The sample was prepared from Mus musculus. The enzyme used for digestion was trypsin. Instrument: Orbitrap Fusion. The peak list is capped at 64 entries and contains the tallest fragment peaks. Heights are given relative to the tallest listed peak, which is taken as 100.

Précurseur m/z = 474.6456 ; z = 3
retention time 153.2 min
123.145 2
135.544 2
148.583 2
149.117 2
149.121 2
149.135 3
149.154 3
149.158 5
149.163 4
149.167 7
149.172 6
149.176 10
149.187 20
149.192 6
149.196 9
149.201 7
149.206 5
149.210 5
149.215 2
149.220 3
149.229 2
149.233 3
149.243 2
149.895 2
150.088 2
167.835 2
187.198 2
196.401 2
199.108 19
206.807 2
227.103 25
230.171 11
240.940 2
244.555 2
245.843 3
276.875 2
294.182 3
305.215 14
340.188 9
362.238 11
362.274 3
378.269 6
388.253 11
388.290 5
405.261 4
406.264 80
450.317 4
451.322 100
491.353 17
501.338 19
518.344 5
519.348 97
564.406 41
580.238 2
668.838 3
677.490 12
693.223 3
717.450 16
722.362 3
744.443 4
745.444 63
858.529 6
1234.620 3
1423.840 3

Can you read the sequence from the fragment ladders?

For the precursor at m/z 474.6456 in charge state 3+, the neutral mass is 1420.915 Da.

With water plus a proton (19.018) as the starting point, the y ladder from the C-terminus reads:
y1 451.322: +432.304 = K(+304.21)
y2 564.406: +113.084 = L/I
y3 677.490: +113.084 = L/I
From the end of the y ladder to the whole peptide (MH+): 744.43 = an unassigned stretch

b series (read from the N-terminus; start 1.007, a proton):
b1 406.264: +405.257 = T with the terminal +304.21
b2 519.348: +113.084 = L/I
b4 745.444: +226.096 = a gap, perhaps E + P
b5 858.529: +113.085 = L/I
Subtract the last b ion from the whole peptide (MH+, less water): 545.38 = a gap, perhaps K(+304.21) + L/I

Sequence with mass gaps: [TMTpro]-TL{226.096}LLK[TMTpro]. I and L are not distinguished.

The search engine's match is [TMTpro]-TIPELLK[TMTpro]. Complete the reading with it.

226.096 Da is PE, whose residues add up to 226.095.
Peptide mass: 1420.915 Da (calculated).

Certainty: strong
Identified fragments:
internal PE-CO	199.108
internal PE	227.103
tag ion	305.215
internal IPE	340.188
a1	378.269
b1	406.264
y1	451.322
a2	491.353
b2-H2O	501.338
b2	519.348
y2	564.406
y3	677.490
a4	717.450
b4	745.444
b5	858.529